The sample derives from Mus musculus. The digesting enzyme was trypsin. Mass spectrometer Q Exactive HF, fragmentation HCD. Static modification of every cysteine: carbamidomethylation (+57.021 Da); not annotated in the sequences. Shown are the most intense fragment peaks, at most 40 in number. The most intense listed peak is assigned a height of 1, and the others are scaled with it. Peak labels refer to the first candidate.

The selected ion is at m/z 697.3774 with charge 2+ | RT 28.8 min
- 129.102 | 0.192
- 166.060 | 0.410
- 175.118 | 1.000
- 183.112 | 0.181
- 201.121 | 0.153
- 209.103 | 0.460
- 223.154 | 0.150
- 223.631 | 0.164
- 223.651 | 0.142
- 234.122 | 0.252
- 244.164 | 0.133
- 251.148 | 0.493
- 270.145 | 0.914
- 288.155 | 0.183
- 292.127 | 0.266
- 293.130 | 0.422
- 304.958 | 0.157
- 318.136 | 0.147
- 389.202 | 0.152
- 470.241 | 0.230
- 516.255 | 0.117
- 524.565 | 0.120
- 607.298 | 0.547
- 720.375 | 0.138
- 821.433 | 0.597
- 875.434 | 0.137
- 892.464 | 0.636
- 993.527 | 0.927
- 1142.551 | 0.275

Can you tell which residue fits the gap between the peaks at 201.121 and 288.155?
The distance between the peaks is 87.034, which fits the residue mass of serine (S), 87.032.

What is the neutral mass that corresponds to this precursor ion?
A neutral mass of 1392.740 Da follows from (m/z − 1.00728) × 2.

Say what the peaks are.
- 175.118: y1 +R
- 470.241: y4 +AHS
- 607.298: y5 +H
- 720.375: y6 +L
- 821.433: y7 +T
- 892.464: y8 +A
- 993.527: y9 +T
- 201.121: b2 +IS
- 288.155: b3 +S
- 875.434: y8-NH3
- 183.112: b2-H2O
- 270.145: b3-H2O
- 209.103: internal HA
- 223.154: internal LH-CO
- 251.148: internal LH
- 389.202: internal SSLT

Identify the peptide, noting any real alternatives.
ISSLTATLHAHSR - very high, 99%

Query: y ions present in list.
y1, y4, y5, y6, y7, y8 and y9.

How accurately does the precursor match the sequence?
The error is -5.1 ppm relative to the theoretical m/z of 697.3810.